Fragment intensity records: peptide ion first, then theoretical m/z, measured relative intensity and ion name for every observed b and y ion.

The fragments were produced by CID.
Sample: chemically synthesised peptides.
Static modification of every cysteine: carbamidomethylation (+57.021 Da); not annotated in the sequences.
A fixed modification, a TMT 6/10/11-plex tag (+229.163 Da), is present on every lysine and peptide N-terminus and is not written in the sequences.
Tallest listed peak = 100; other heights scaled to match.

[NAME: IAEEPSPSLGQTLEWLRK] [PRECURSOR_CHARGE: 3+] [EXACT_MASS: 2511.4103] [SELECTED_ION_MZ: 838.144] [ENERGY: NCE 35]
m/z (Th)|Relative [%]|annotation
343.254|15|b1
376.276|11|y1
414.291|10|b2
416.274|11|y4^2
480.795|1|y5^2
532.377|2|y2
543.334|20|b3
587.861|5|y7^2
645.461|5|y3
651.890|3|y8^2
672.377|48|b4
680.401|6|y9^2
736.943|2|y10^2
769.429|4|b5
780.459|2|y11^2
828.985|17|y12^2
831.540|6|y4
856.461|14|b6
872.501|7|y13^2
921.028|100|y14^2
960.583|4|y5
985.549|20|y15^2
1040.546|5|b8
1050.070|17|y16^2
1069.078|5|b17^2
1073.667|3|y6
1085.589|48|y17^2
1153.630|3|b9
1174.715|4|y7
1210.652|3|b10
1359.795|4|y9
1681.885|3|b14
1841.048|1|y14
END

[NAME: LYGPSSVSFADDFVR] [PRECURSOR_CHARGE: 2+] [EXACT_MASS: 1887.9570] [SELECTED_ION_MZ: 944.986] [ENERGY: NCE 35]
m/z (Th)|Relative [%]|annotation
343.254|38|b1
421.256|61|y3
478.727|12|y8^2
506.318|46|b2
536.283|88|y4
563.339|33|b3
571.777|1|y10^2
651.310|8|y5
660.392|2|b4
663.820|2|y12^2
692.331|2|y13^2
722.347|10|y6
747.424|11|b5
773.862|3|y14^2
834.456|25|b6
869.415|12|y7
933.524|29|b7
956.447|30|y8
1020.556|19|b8
1055.516|15|y9
1142.548|16|y10
1167.625|11|b9
1229.580|8|y11
1238.662|16|b10
1326.632|61|y12
1353.689|100|b11
1383.654|90|y13
1468.716|85|b12
1546.717|100|y14
1615.784|9|b13
1714.853|18|b14
END

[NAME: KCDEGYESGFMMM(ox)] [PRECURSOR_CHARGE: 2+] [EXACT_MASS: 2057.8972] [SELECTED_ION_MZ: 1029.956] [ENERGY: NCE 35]
m/z (Th)|Relative [%]|annotation
428.134|2|y3
587.428|5|b1
606.310|2|b6^2
632.224|1|y5
670.831|15|b7^2
714.347|6|b8^2
719.256|2|y6
742.858|12|b9^2
747.459|1|b2
816.392|34|b10^2
848.299|2|y7
862.486|36|b3
881.913|100|b11^2
947.433|56|b12^2
991.528|7|b4
1011.362|7|y8
1048.550|1|b5
1068.384|1|y9
1197.426|3|y10
1211.613|6|b6
1340.656|12|b7
1427.688|3|b8
1484.709|3|b9
1631.778|6|b10
1762.818|4|b11
END

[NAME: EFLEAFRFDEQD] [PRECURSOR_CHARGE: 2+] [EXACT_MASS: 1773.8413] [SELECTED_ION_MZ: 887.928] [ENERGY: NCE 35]
m/z (Th)|Relative [%]|annotation
359.213|11|b1
478.709|4|y7^2
506.281|15|b2
514.228|1|y8^2
561.811|16|b7^2
578.749|1|y9^2
619.365|14|b3
635.345|5|b8^2
653.241|4|y5
692.859|100|b9^2
708.825|2|y11^2
748.408|41|b4
757.380|60|b10^2
809.342|10|y6
819.445|26|b5
821.409|70|b11^2
956.411|7|y7
966.513|12|b6
1027.448|24|y8
1122.615|3|b7
1156.491|13|y9
1269.683|11|b8
1384.710|3|b9
1416.643|16|y11
1513.752|2|b10
END

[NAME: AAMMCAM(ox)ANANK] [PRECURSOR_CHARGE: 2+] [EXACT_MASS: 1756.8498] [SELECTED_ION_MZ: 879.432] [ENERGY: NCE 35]
m/z (Th)|Relative [%]|annotation
372.244|100|b2
503.285|100|b3
634.325|100|b4
746.436|100|y5
1124.539|100|y8
END

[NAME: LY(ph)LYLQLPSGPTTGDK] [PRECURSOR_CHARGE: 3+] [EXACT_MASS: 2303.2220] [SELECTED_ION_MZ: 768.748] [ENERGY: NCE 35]
m/z (Th)|Relative [%]|annotation
343.254|11|b1
376.276|19|y1
424.240|11|y6^2
452.750|7|y7^2
491.303|5|y2
544.793|100|y9^2
548.324|24|y3
586.284|2|b2
601.335|39|y10^2
649.372|9|y4
665.364|10|y11^2
699.368|4|b3
721.906|5|y12^2
750.419|14|y5
803.438|1|y13^2
847.472|26|y6
862.431|24|b4
904.494|9|y7
975.515|11|b5
991.526|4|y8
1088.578|54|y9
1103.574|21|b6
1201.663|2|y10
1216.658|62|b7
1400.743|2|b9
1457.764|3|b10
END

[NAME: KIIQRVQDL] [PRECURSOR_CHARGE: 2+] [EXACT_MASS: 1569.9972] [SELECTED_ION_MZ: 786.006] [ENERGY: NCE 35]
m/z (Th)|Relative [%]|annotation
471.331|1|b4^2
549.382|9|b5^2
587.428|6|b1
598.916|4|b6^2
630.357|2|y5
662.945|12|b7^2
700.512|3|b2
720.459|100|b8^2
758.416|4|y6
813.596|3|b3
871.500|3|y7
941.655|3|b4
984.584|5|y8
END

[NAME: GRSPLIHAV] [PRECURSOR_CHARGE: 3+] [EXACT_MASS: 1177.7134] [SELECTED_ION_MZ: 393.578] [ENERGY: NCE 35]
m/z (Th)|Relative [%]|annotation
118.086|2|y1
189.123|11|y2
222.150|3|b2^2
265.666|2|b3^2
326.182|2|y3
368.721|2|y7^2
370.734|3|b5^2
427.276|27|b6^2
495.806|100|b7^2
531.325|40|b8^2
649.403|1|y6
853.546|2|b6
END

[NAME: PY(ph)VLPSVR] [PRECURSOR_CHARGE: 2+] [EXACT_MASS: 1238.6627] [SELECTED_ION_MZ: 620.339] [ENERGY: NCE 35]
m/z (Th)|Relative [%]|annotation
175.119|4|y1
274.187|8|y2
361.219|4|y3
458.272|66|y4
570.253|6|b2
571.356|57|y5
669.321|22|b3
670.425|8|y6
782.405|100|b4
879.458|4|b5
913.454|3|y7
966.490|3|b6
1065.558|7|b7
END

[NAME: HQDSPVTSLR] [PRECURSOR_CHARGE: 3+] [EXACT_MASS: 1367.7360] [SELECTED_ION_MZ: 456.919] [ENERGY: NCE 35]
m/z (Th)|Relative [%]|annotation
175.119|4|y1
184.118|2|b1^2
238.645|2|y4^2
248.147|20|b2^2
288.203|4|y2
305.661|76|b3^2
336.706|74|y6^2
349.177|100|b4^2
367.229|43|b1
375.235|31|y3
380.222|18|y7^2
397.703|31|b5^2
437.735|4|y8^2
447.238|20|b6^2
476.283|89|y4
495.288|7|b2
497.761|6|b7^2
501.764|10|y9^2
541.277|1|b8^2
575.351|31|y5
597.819|2|b9^2
610.315|18|b3
672.404|85|y6
697.347|51|b4
759.436|19|y7
874.463|5|y8
END

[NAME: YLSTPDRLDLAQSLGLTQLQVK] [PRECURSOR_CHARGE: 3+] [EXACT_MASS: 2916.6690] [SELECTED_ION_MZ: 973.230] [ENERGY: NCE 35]
m/z (Th)|Relative [%]|annotation
376.276|43|y1
393.234|10|b1
473.300|19|y6^2
475.344|14|y2
506.318|10|b2
529.842|10|y7^2
558.353|5|y8^2
588.335|5|b8^2
593.350|5|b3
603.403|29|y3
614.895|5|y9^2
645.848|38|b9^2
658.411|10|y10^2
694.397|10|b4
702.390|14|b10^2
716.487|29|y4
737.909|10|b11^2
757.959|5|y12^2
791.450|10|b5
801.938|10|b12^2
844.545|24|y5
845.454|33|b13^2
872.014|10|y14^2
901.996|29|b14^2
906.477|48|b6
928.556|43|y15^2
930.507|100|b15^2
945.593|86|y6
987.049|19|b16^2
1006.607|43|y16^2
1037.573|33|b17^2
1058.677|14|y7
1062.578|10|b7
1064.120|52|y17^2
1101.602|38|b18^2
1112.647|19|y18^2
1115.699|29|y8
1158.144|33|b19^2
1163.171|14|y19^2
1175.662|10|b8
1206.687|24|y20^2
1222.173|33|b20^2
1228.783|10|y9
1263.229|38|y21^2
1271.708|43|b21^2
1290.689|5|b9
1315.815|19|y10
1443.873|5|y11
1602.869|19|b12
1627.994|14|y13
END

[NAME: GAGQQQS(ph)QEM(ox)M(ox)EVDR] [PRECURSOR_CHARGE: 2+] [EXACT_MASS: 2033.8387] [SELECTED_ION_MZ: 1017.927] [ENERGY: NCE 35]
m/z (Th)|Relative [%]|annotation
287.192|2|b1
358.229|7|b2
389.214|28|y3
415.250|31|b3
471.189|9|y7^2
518.257|37|y4
535.218|3|y8^2
543.309|50|b4
618.717|13|y9^2
665.292|27|y5
671.367|58|b5
682.747|10|y10^2
746.776|8|y11^2
799.426|100|b6
810.805|27|y12^2
812.328|54|y6
839.316|15|y13^2
874.834|4|y14^2
941.370|73|y7
966.424|33|b7
1069.429|83|y8
1094.483|8|b8
1223.526|46|b9
1236.427|29|y9
1370.561|15|b10
1492.544|2|y11
1517.596|13|b11
1620.603|2|y12
1646.639|15|b12
1677.624|5|y13
1745.707|12|b13
1748.661|7|y14
1860.734|55|b14
END

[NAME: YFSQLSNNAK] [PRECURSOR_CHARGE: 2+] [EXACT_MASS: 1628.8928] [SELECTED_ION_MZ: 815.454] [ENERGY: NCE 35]
m/z (Th)|Relative [%]|annotation
376.276|33|y1
393.234|45|b1
447.313|20|y2
502.290|3|y7^2
540.302|46|b2
545.806|2|y8^2
561.356|35|y3
619.341|7|y9^2
627.334|32|b3
675.399|30|y4
755.393|70|b4
762.431|100|y5
868.477|57|b5
875.515|57|y6
955.509|22|b6
1003.573|26|y7
1069.552|21|b7
1090.605|73|y8
1183.594|30|b8
1237.674|72|y9
1254.632|29|b9
END